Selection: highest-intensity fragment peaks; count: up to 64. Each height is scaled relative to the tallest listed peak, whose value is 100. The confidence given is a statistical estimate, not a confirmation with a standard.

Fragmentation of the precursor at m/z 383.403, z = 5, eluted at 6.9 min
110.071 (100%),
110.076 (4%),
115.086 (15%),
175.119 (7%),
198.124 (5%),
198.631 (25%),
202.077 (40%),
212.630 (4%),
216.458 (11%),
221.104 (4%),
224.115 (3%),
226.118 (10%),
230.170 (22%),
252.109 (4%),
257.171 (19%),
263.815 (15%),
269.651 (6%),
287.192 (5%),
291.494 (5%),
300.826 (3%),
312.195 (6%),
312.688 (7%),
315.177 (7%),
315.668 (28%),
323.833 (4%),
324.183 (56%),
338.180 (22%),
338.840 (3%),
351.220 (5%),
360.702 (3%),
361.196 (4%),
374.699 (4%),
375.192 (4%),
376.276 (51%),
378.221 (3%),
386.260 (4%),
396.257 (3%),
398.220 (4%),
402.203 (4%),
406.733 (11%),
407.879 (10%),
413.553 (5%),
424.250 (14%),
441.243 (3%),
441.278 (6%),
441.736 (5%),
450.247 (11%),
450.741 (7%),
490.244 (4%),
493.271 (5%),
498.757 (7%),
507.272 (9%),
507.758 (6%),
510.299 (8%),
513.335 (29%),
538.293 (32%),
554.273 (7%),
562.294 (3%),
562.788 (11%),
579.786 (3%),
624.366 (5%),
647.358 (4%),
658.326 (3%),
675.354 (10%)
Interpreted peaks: immonium H 110.071 | int PQ-CO 198.124 | b2^2 212.630 | int HN-CO 224.115 | int PQ 226.118 | whole tag 230.170 | int HN 252.109 | y2^2 257.171 | b3^2 269.651 | b1 287.192 | b6^3 300.826 | y3-NH3^2 312.688 | b4^2 338.180 | b7^3 338.840 | y1 376.276 | y4^2 378.221 | a2 396.257 | y5-NH3^2 398.220 | y5^2 406.733 | y9^3 413.553 | b2 424.250 | y6-H2O^2 441.243 | y6^2 450.247 | b6^2 450.741 | b7-H2O^2 498.757 | y7^2 507.272 | b7^2 507.758 | a3 510.299 | y2 513.335 | b3 538.293 | y8-H2O^2 562.294 | y8-NH3^2 562.788 | b9^2 579.786 | y3-NH3 624.366 | a4 647.358 | b4-NH3 658.326 | b4 675.354
Peptide candidates:
* (tmt)-GHNHPQNSGNQHK(tmt) (0.99)
Modifications: a TMT 6/10/11-plex tag on the N-terminus and a TMT 6/10/11-plex tag on K13
Formula: C74[13C]8H127N27[15N]2O24
Theoretical neutral mass: 1911.9818 Da
Backbone bonds with an ion: 10 of 12
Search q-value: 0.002
From protein: Transcription termination factor Rho (rho, A0A0N1KSG1)
Position in protein: 192-204
Stretches of unproven order: P5-Q6, N10-Q11

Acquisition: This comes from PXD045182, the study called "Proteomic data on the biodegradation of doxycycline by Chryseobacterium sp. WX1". The sample was sourced from Chryseobacterium sp. P567. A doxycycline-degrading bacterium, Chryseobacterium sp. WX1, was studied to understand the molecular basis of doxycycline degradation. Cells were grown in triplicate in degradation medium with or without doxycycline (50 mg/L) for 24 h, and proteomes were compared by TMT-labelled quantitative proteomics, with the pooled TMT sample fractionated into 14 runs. Conditions of this sample: strain: WX1; material: cells; time: 24 h; medium: doxycycline degradation medium. Protease for the digest: trypsin. The spectra come from Orbitrap Exploris 480, and fragmentation was by HCD.